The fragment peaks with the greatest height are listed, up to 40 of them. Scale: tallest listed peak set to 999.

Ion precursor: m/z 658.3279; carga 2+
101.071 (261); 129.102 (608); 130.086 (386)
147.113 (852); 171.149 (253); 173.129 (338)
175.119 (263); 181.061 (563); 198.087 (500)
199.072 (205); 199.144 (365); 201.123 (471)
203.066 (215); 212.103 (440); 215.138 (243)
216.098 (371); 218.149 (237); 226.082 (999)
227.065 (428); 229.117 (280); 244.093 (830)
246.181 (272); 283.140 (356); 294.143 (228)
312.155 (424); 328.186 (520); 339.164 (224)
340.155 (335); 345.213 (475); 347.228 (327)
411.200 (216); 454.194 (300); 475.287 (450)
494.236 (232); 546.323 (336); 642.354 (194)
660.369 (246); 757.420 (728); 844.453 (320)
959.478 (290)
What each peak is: [(101.071, "a1"), (129.102, "y1-18"), (130.086, "y1-17"), (147.113, "y1"), (173.129, "TV-28 internal"), (201.123, "TV internal"), (203.066, "DS internal"), (212.103, "PN internal"), (216.098, "a2"), (226.082, "b2-18"), (227.065, "b2-17"), (229.117, "DI internal"), (244.093, "b2"), (246.181, "y2"), (283.140, "PNA internal"), (339.164, "b3-18"), (347.228, "y3"), (411.200, "PNAGA internal"), (454.194, "b4-18"), (475.287, "y5"), (546.323, "y6"), (642.354, "y7-18"), (660.369, "y7"), (757.420, "y8"), (844.453, "y9"), (959.478, "y10")]
Peptide: QDIDSPNAGATVK, confident, 99%
Chemical formula: C54H90N16O22 | Theoretical neutral mass: 1314.6416 Da | Share of listed intensity explained: 69% | Cleavages seen: 10 of 12 | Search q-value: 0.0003 | Order not fixed by the main ion series: Q1-D2, G9-A10

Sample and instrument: The sample was prepared from Drosophila melanogaster. Sample details: extract: affinity pull-down. Enzyme used for proteolysis: trypsin. Which instrument and fragmentation? Q Exactive and HCD.